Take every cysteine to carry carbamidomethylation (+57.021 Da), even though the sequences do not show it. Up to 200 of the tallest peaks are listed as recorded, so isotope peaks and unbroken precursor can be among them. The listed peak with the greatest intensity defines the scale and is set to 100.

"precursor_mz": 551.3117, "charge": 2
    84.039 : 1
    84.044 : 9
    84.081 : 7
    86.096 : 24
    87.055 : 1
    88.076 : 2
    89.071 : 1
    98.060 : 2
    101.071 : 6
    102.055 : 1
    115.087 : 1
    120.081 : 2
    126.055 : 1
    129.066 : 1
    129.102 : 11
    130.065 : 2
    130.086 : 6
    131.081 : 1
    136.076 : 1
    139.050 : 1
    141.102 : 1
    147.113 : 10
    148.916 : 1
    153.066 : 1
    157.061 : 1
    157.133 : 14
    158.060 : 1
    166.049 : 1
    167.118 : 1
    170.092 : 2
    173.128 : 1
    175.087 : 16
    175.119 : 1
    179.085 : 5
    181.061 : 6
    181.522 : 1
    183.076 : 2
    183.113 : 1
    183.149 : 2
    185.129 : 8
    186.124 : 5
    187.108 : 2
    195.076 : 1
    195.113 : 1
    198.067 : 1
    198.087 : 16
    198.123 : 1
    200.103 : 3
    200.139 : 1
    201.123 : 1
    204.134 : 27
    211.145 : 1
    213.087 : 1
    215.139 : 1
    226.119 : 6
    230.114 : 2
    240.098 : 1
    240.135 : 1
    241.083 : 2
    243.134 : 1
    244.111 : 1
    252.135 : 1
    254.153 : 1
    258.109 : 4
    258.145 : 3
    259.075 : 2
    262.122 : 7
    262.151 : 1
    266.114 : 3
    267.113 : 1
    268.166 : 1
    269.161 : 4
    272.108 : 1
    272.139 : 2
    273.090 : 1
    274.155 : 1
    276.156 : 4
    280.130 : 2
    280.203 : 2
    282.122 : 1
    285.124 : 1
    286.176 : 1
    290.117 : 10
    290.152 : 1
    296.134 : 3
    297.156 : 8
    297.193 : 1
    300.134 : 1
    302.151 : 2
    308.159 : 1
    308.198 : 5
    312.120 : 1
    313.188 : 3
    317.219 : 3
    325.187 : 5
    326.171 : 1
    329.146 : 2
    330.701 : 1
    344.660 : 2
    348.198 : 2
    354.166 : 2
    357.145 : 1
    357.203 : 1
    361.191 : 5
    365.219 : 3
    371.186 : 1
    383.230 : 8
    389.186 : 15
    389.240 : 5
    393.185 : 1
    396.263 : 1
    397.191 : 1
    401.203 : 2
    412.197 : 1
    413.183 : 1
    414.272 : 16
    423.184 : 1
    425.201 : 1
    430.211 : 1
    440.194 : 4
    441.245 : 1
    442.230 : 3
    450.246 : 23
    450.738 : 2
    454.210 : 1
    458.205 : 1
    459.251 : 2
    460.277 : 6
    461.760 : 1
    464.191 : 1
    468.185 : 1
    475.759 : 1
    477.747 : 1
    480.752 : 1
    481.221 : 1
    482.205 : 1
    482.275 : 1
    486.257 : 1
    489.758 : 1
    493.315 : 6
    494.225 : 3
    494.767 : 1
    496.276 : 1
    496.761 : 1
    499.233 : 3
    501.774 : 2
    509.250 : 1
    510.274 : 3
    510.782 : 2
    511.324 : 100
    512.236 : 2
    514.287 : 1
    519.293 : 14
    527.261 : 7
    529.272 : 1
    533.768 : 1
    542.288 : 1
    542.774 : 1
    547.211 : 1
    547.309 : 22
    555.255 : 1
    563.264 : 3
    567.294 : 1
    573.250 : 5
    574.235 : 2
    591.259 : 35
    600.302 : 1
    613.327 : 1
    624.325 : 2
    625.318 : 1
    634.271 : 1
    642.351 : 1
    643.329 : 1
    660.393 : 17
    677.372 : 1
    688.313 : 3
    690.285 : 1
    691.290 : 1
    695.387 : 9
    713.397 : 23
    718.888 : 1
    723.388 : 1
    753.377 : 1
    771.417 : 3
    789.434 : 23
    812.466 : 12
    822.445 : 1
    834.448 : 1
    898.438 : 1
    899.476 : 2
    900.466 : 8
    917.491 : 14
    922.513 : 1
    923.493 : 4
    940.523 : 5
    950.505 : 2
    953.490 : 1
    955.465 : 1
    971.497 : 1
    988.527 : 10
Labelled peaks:
m/z 84.044: E-H2O immonium
m/z 84.081: K-NH3 immonium
m/z 86.096: L/I immonium
m/z 101.071: Q immonium
m/z 102.055: E immonium
m/z 129.102: y1-H2O
m/z 130.086: y1-NH3
m/z 147.113: y1
m/z 157.133: a2
m/z 167.118: b2-H2O
m/z 185.129: b2
m/z 258.145: y2-H2O
m/z 274.155: y5++
m/z 276.156: y2
m/z 313.188: b3
m/z 329.146: AQE internal
m/z 330.701: y6++
m/z 389.240: y3
m/z 401.203: EISA internal
m/z 425.201: b4-NH3
m/z 442.230: b4
m/z 450.246: y8-H2O++
m/z 450.738: y8-NH3++
m/z 459.251: y8++
m/z 460.277: y4
m/z 486.257: y9-NH3++
m/z 494.767: y9++
m/z 547.309: y5
m/z 625.318: b6-NH3
m/z 642.351: b6
m/z 660.393: y6
m/z 789.434: y7
m/z 899.476: y8-H2O
m/z 900.466: y8-NH3
m/z 917.491: y8
m/z 971.497: y9-NH3
m/z 988.527: y9
Best candidate: LAQEISALEK, probability 0.99
Elemental formula: C48H84N12O17 | Intensity explained: 31% | Backbone bonds with an ion: 9 of 9 | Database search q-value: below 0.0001 | Taxon: Pisum sativum | Precursor neutral mass: 1100.609 Da | Stretches of unproven order: none

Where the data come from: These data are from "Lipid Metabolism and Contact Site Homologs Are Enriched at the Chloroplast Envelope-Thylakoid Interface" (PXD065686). Organism(s): Lathyrus oleraceus. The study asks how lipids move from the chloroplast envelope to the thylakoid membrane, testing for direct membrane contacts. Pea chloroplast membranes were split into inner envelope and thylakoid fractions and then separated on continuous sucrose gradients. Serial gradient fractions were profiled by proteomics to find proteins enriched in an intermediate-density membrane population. Sample conditions: material: chloroplast membrane fraction; extract: sucrose gradient membrane fraction, in-gel tryptic digest. Digestion: trypsin. Acquisition instrument: Orbitrap Eclipse.